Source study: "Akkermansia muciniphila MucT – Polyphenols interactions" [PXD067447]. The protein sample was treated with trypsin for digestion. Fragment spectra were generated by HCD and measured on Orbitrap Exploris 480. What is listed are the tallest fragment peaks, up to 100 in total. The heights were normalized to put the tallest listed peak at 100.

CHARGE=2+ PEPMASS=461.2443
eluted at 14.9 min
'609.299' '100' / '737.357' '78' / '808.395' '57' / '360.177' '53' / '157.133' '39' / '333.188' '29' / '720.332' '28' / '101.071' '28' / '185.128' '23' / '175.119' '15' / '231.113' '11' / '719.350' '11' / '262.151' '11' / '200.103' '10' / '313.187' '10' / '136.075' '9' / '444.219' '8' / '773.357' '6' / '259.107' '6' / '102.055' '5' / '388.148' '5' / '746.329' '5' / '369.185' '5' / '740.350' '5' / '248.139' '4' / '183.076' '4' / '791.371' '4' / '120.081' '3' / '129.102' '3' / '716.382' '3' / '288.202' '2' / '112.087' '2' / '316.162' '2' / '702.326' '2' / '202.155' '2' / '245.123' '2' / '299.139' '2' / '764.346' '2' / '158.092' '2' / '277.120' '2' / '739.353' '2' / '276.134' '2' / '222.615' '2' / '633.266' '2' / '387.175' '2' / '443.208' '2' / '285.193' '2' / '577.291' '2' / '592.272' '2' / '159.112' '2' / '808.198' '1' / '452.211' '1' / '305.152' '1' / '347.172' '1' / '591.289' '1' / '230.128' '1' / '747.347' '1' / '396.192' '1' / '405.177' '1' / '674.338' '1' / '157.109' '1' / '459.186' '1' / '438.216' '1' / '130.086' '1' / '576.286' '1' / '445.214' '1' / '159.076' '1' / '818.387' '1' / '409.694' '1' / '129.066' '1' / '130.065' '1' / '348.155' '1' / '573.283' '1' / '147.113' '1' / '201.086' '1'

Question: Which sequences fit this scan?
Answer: LAQFEASR, 0.99

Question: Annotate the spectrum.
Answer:
- 609.299: y5
- 737.357: y6
- 808.395: y7
- 360.177: y6-H2O++
- 157.133: a2
- 333.188: y3
- 720.332: y6-NH3
- 101.071: Q immonium
- 185.128: b2
- 175.119: y1
- 719.350: y6-H2O
- 262.151: y2
- 200.103: AQ internal
- 313.187: b3
- 444.219: y4-H2O
- 259.107: FE-H2O internal
- 102.055: E immonium
- 369.185: y6++
- 248.139: QF-CO internal
- 183.076: EA-H2O internal
- 791.371: y7-NH3
- 120.081: F immonium
- 112.087: R-NH3 immonium
- 316.162: y3-NH3
- 245.123: y2-NH3
- 158.092: y1-NH3
- 277.120: FE internal
- 276.134: QF internal
- 222.615: y4-H2O++
- 285.193: a3
- 592.272: y5-NH3
- 305.152: y5++
- 347.172: AQF internal
- 591.289: y5-H2O
- 396.192: y7-NH3++
- 405.177: QFE internal
- 157.109: y1-H2O
- 159.076: AS internal
- 348.155: FEA internal
- 201.086: EA internal

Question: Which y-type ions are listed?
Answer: y1, y2, y3, y5, y6 and y7.

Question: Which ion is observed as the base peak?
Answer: The peak at m/z 609.299 is y5: the last 5 residues (FEASR), charge 1+.

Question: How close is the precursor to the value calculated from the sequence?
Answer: Calculation gives m/z 461.2431, hence an error of +2.7 ppm.